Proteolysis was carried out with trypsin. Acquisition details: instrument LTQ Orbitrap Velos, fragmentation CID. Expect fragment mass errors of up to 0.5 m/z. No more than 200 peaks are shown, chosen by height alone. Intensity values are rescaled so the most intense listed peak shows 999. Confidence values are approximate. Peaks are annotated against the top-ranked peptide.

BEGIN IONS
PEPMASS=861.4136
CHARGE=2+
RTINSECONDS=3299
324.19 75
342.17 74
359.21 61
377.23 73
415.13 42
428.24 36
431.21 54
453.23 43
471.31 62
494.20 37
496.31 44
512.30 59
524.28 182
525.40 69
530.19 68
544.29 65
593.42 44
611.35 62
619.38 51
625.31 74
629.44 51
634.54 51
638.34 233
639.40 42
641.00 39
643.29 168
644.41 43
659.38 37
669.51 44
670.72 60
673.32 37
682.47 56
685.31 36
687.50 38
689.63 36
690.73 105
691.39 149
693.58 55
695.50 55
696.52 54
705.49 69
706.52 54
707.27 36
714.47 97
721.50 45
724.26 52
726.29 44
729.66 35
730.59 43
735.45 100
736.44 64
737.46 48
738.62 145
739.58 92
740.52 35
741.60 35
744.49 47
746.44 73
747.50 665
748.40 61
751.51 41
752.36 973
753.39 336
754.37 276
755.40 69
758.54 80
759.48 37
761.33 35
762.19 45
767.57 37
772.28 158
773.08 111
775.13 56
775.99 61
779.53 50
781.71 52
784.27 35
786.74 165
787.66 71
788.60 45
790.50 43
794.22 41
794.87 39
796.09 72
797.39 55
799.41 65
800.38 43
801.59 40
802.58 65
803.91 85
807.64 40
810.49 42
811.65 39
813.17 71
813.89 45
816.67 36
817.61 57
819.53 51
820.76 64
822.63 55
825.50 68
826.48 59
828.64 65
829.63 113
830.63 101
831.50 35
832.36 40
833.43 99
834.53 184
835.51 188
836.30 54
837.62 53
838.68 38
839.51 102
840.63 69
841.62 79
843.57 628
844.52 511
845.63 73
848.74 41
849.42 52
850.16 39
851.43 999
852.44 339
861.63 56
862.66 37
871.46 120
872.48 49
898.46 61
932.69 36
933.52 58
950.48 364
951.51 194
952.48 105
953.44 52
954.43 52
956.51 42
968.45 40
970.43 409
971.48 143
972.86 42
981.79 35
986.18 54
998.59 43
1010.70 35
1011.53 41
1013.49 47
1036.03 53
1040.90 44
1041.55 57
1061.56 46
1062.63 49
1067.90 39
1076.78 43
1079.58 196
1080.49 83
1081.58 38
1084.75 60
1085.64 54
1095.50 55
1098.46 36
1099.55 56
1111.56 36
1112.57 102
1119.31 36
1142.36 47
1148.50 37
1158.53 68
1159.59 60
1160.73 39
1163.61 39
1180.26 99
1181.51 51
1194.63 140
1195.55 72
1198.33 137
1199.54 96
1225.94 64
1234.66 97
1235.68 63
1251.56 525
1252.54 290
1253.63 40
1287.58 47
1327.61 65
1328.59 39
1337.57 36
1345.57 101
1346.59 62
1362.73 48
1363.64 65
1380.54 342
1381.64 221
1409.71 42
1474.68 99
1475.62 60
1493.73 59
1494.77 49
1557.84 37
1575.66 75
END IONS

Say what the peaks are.
377.23 y3; 524.28 y4; 638.34 y5; 752.36 y6; 851.43 y7; 950.48 y8; 1079.58 y9; 1194.63 y10; 1251.56 y11; 1380.54 y12; 690.73 y12++; 1493.73 y13; 747.50 y13++; 342.17 b3; 471.31 b4; 643.29 b6; 772.28 b7; 871.46 b8; 970.43 b9; 1345.57 b12; 1474.68 b13; 359.21 y3-H2O; 833.43 y7-H2O; 1061.56 y9-H2O; 1363.64 y12-NH3; 324.19 b3-H2O; 453.23 b4-H2O; 625.31 b6-H2O; 1327.61 b12-H2O; 525.40 y4 iso1; 639.40 y5 iso1; 644.41 b6 iso1; 753.39 y6 iso1; 872.48 b8 iso1; 951.51 y8 iso1; 971.48 b9 iso1; 1080.49 y9 iso1; 1195.55 y10 iso1; 1252.54 y11 iso1; 1346.59 b12 iso1; 1381.64 y12 iso1; 1494.77 y13 iso1

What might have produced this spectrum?
EVIEGDEVVNNFETK
Probability correct: 99%

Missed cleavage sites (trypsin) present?
Count: 0.